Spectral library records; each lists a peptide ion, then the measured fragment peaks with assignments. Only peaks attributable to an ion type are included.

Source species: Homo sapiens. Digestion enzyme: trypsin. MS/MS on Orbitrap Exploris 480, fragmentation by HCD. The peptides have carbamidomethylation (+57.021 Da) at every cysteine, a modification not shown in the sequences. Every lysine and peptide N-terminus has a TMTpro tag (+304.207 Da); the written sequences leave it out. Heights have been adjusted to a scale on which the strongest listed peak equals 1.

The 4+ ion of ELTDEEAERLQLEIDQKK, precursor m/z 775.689
305.214   0.771 [whole tag]
406.262   0.149 [a1]
434.257   0.840 [b1]
442.314   0.103 [y2(2+)]
451.320   0.887 [y1]
506.343   0.744 [y3(2+)]
547.341   0.385 [b2]
563.858   0.158 [y4(2+)]
620.399   0.175 [y5(2+)]
627.058   0.116 [y10(3+)]
648.389   0.236 [b3]
684.921   0.185 [y6(2+)]
689.344   0.132 [b9(2+)]
689.844   0.144 [b9(2+)+i]
693.751   0.171 [y12(3+)]
741.463   0.155 [y7(2+)]
763.415   1.000 [b4]
771.435   0.113 [p-NH3(4+)]
779.780   0.281 [y14(3+)]
809.915   0.139 [b11(2+)]
862.031   0.187 [y9(2+)]
889.497   0.121 [y17(3+)]
892.458   0.391 [b5]
930.977   0.270 [b13(2+)]
1021.501   0.431 [b6]
1045.035   0.701 [b15(2+)]
1221.579   0.180 [b8]
1277.204   0.127 [y16(2+)]
1360.651   0.114 [b9-NH3]
2089.062   0.172 [b15]
Estimated confidence: 99%

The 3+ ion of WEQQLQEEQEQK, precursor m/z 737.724
214.155   0.049 [int. QL-CO]
230.114   0.087 [int. EQ-CO]
231.097   0.042 [int. EE-CO]
240.098   0.640 [int. EQ-H2O]
241.082   0.492 [int. EE-H2O]
242.150   0.197 [int. QL]
257.124   0.110 [int. QQ]
258.108   0.394 [int. EQ]
259.093   0.070 [int. EE]
281.680   0.055 [y2-NH3(2+)]
305.214   0.348 [whole tag]
368.157   0.055 [int. EQQ-H2O]
369.141   0.229 [int. QEE-H2O]
386.167   0.057 [int. EQQ]
387.151   0.101 [int. QEE]
409.738   0.082 [y4-H2O(2+)]
451.320   0.911 [y1]
463.299   0.144 [a1]
491.295   0.690 [b1]
561.368   0.078 [y2-H2O]
562.351   0.291 [y2-NH3]
579.379   0.483 [y2]
592.340   0.088 [a2]
620.336   0.943 [b2]
690.410   0.135 [y3-H2O]
708.421   0.348 [y3]
720.400   0.125 [a3]
748.395   0.726 [b3]
819.454   0.137 [y4-NH3]
836.479   0.148 [y4]
848.458   0.184 [a4]
859.427   0.062 [b4-NH3]
876.453   1.000 [b4]
947.511   0.042 [y5-H2O]
961.544   0.074 [a5]
965.522   0.081 [y5]
972.515   0.044 [b5-NH3]
989.538   0.346 [b5]
1094.567   0.061 [y6]
1117.597   0.127 [b6]
1246.643   0.044 [b7]
Estimated confidence: 99%